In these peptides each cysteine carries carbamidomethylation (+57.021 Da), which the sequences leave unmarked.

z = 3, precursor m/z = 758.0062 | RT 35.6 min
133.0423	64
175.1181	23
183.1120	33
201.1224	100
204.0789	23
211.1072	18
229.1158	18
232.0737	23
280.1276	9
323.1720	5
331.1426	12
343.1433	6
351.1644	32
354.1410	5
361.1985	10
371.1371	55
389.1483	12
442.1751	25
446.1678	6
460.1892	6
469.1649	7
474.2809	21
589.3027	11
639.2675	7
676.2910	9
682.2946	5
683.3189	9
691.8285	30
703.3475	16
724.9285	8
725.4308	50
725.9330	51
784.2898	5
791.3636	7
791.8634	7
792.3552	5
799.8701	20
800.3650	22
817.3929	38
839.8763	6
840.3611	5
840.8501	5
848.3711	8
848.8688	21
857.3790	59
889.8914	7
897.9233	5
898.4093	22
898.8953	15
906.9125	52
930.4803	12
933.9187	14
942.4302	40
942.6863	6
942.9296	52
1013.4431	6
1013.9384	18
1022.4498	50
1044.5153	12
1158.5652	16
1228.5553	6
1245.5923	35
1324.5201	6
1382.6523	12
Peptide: EVCAVDSEHSNNLNNDLWR, probability 99%
Molecular formula: C93H142N30O35S
Monoisotopic mass: 2270.9975 Da
Explained intensity: 79%
Bond coverage: 16 of 18
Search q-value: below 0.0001
Protein's organism: Caenorhabditis elegans
Precursor neutral mass: 2270.997 Da
Ion assignments: y1+ (175.1181) | y2+ (361.1985) | y3+ (474.2809) | y4+ (589.3027) | y5+ (703.3475) | y6+ (817.3929) | y7+ (930.4803) | y8+ (1044.5153) | y9+ (1158.5652) | y10+ (1245.5923) | y11+ (1382.6523) | y11++ (691.8285) | y13++ (799.8701) | y14++ (857.3790) | y15++ (906.9125) | y16++ (942.4302) | y17++ (1022.4498) | b2+ (229.1158) | b3+ (389.1483) | b4+ (460.1892) | y6-NH3+ (800.3650) | y10-NH3+ (1228.5553) | y11-NH3++ (683.3189) | y13-NH3++ (791.3636) | y14-H2O++ (848.3711) | y14-NH3++ (848.8688) | y15-NH3++ (898.4093) | y16-NH3++ (933.9187) | y17-H2O++ (1013.4431) | y17-NH3++ (1013.9384) | b2-H2O+ (211.1072) | b3-H2O+ (371.1371) | b4-H2O+ (442.1751) | b12-H2O+ (1324.5201) | a2+ (201.1224) | internal-CA-CO (204.0789) | internal-CA (232.0737) | internal-VCA (331.1426) | internal-SEH (354.1410) | internal-CAVD (446.1678) | internal-DSEH (469.1649) | C(cam) immonium (133.0423) | y13-NH3++ iso1 (791.8634) | y16++ iso1 (942.9296)

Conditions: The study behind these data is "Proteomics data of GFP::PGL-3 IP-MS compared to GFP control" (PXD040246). Sample: Caenorhabditis elegans. Experimental condition: material: embryos; treatment: heat stress (26 °C); extract: GFP-Trap immunoprecipitation. Digestion protease: trypsin. Spectra were recorded on Orbitrap Exploris 480 using HCD fragmentation.